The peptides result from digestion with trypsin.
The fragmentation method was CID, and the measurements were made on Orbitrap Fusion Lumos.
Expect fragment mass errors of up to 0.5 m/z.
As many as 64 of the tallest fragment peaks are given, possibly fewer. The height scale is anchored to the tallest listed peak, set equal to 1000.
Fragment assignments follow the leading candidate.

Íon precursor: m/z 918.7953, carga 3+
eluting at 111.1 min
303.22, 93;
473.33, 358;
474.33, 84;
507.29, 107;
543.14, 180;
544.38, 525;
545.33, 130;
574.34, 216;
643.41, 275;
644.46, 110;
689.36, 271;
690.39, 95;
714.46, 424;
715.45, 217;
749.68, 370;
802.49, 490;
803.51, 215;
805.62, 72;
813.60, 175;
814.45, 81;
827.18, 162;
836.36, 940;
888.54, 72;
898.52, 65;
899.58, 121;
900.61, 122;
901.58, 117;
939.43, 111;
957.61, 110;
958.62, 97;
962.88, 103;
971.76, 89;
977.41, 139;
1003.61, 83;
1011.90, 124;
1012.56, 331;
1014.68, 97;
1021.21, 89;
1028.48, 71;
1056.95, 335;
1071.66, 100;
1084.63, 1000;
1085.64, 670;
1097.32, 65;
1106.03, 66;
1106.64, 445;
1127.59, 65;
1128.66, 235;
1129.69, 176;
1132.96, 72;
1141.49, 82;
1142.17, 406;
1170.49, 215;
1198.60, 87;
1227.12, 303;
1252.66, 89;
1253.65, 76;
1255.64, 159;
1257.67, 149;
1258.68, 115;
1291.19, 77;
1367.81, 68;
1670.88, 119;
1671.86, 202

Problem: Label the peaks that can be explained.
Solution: 1084.63 [b9] | 836.36 [y19++] | 1085.64 [b9 M+1] | 544.38 [y6] | 802.49 [b6] | 714.46 [y8] | 749.68 [b13++] | 473.33 [y5] | 1056.95 [b21++] | 643.41 [y7] | 689.36 [b5] | 1128.66 [y14] | 715.45 [y8 M+1] | 574.34 [b4] | 803.51 [b6 M+1] | 1170.49 [b24++] | 1129.69 [y14 M+1] | 813.60 [y9] | 827.18 [y19-H2O++] | 1257.67 [y15] | 977.41 [y22++] | 545.33 [y6 M+1] | 900.61 [y10] | 899.58 [b17++] | 1670.88 [y19] | 1258.68 [y15 M+1] | 957.61 [y11] | 644.46 [y7 M+1] | 1071.66 [y13] | 1014.68 [y12] | 690.39 [b5 M+1] | 303.22 [y3] | 1252.66 [b11] | 1021.21 [b20++] | 971.76 [b19++] | 474.33 [y5 M+1] | 1141.49 [b23++] | 814.45 [y9 M+1] | 1253.65 [b11 M+1] | 888.54 [a7] | 1106.03 [b22++] | 898.52 [b7-H2O] | 1097.32 [b22-H2O++]

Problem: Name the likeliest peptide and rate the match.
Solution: (tmt)-SAADDINPAPANMEGGGGSVAVAGLGAR
Reliability: 99%

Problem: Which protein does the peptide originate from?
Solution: Conserved oligomeric Golgi complex subunit 5 (COG5, Q9UP83), residues 20 to 47.